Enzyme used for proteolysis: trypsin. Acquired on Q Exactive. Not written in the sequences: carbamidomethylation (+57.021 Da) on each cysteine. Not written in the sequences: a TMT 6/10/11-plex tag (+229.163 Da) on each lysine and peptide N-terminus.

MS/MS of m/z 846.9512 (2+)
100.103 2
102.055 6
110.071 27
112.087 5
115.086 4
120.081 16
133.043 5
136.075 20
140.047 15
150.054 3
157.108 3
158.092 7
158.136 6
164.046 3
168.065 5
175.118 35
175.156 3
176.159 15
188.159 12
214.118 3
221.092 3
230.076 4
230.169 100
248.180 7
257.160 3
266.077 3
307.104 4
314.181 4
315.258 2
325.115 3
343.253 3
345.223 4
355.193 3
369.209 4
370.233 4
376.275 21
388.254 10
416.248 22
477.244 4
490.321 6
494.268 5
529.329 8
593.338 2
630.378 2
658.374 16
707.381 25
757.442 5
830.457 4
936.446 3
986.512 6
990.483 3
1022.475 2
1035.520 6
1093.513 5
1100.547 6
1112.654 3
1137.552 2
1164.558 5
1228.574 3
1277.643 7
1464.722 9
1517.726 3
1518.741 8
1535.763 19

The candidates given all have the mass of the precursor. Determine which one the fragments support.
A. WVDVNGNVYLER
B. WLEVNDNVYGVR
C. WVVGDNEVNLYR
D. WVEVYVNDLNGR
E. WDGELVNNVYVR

B; WLEVNDNVYGVR.

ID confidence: 0.99
Assignments: y1 (175.118), y4 (494.268), y5 (593.338), y6 (707.381), y8 (936.446), y9 (1035.520), y10 (1164.558), y11 (1277.643), b1 (416.248), b2 (529.329), b3 (658.374), b4 (757.442), b6 (986.512), b7 (1100.547), y1-H2O (157.108), y1-NH3 (158.092), y2-NH3 (257.160), y3-NH3 (314.181), y4-NH3 (477.244), a1 (388.254), a3 (630.378), imm(E) (102.055), imm(R-NH3) (112.087), imm(Y) (136.075), whole tag (230.169)